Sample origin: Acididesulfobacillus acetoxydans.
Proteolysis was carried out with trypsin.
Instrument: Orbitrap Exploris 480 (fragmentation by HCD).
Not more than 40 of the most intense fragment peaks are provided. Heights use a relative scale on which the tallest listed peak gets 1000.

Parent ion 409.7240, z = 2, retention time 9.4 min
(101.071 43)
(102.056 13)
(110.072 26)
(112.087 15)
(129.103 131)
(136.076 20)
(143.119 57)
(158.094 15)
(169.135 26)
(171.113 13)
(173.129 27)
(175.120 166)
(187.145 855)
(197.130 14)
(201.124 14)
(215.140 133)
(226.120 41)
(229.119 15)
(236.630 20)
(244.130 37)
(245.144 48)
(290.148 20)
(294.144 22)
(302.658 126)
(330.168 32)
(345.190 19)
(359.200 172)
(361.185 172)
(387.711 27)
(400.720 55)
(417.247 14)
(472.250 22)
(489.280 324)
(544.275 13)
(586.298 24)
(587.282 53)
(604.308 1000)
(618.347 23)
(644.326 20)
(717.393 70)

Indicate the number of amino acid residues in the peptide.
Peptide length = 7 residues.

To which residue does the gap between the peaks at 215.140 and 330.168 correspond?
The gap equals 115.028 and corresponds to aspartate (D), which has a residue mass of 115.027.

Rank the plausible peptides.
1) TLDKADR, confident

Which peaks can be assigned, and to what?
{"112.09": "imm. R-NH3", "158.09": "y1-NH3+", "175.12": "y1+", "187.15": "a2+", "197.13": "b2-H2O+", "201.12": "internal LD-CO", "215.14": "b2+", "229.12": "internal LD", "236.63": "y4-NH3++", "244.13": "internal DK", "245.14": "y4++", "290.15": "y2+", "294.14": "y5-NH3++", "302.66": "y5++", "330.17": "b3+", "359.20": "y6++", "361.19": "y3+", "400.72": "p-H2O++", "472.25": "y4-NH3+", "489.28": "y4+", "586.30": "y5-H2O+", "587.28": "y5-NH3+", "604.31": "y5+", "644.33": "b6+", "717.39": "y6+"}

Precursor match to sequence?
Taking 409.7220 as the calculated m/z, the error equals +5.0 ppm.